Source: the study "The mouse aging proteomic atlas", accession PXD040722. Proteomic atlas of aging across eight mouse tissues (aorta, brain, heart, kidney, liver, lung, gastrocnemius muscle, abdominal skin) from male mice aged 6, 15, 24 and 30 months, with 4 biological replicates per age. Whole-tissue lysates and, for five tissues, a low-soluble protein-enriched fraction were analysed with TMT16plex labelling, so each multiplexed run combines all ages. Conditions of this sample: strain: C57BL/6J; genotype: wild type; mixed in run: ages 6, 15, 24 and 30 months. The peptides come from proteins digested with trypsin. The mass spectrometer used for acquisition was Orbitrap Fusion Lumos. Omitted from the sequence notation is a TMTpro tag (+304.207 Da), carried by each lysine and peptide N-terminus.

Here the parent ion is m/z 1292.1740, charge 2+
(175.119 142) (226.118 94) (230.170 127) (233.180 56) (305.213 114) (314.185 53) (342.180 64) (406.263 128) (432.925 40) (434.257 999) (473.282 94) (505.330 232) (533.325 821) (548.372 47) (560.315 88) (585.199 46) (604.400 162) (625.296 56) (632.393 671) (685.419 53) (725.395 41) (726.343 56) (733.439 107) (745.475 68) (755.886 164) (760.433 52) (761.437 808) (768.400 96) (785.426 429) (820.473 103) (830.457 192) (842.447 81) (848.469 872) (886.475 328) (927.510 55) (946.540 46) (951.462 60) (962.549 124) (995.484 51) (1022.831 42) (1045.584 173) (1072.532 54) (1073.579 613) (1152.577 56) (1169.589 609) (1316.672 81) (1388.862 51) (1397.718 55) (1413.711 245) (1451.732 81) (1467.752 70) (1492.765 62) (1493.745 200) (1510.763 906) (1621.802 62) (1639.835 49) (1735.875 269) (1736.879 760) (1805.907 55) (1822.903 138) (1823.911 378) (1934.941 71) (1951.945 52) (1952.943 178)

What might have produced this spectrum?
EVVESPQPPFPGETPQSGLQR 99%

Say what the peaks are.
175.119 [y1]; 473.282 [y4]; 560.315 [y5]; 785.426 [y7]; 886.475 [y8]; 1072.532 [y10]; 1169.589 [y11]; 1413.711 [y13]; 1510.763 [y14]; 755.886 [y14++]; 1735.875 [y16]; 1822.903 [y17]; 1951.945 [y18]; 434.257 [b1]; 533.325 [b2]; 632.393 [b3]; 761.437 [b4]; 848.469 [b5]; 1073.579 [b7]; 768.400 [y7-NH3]; 1492.765 [y14-H2O]; 1493.745 [y14-NH3]; 1621.802 [y15-NH3]; 830.457 [b5-H2O]; 927.510 [b6-H2O]; 1397.718 [b10-NH3]; 406.263 [a1]; 505.330 [a2]; 604.400 [a3]; 733.439 [a4]; 820.473 [a5]; 1045.584 [a7]; 226.118 [int PQ]; 342.180 [int PPF]; 625.296 [int PPFPGE]; 305.213 [whole tag]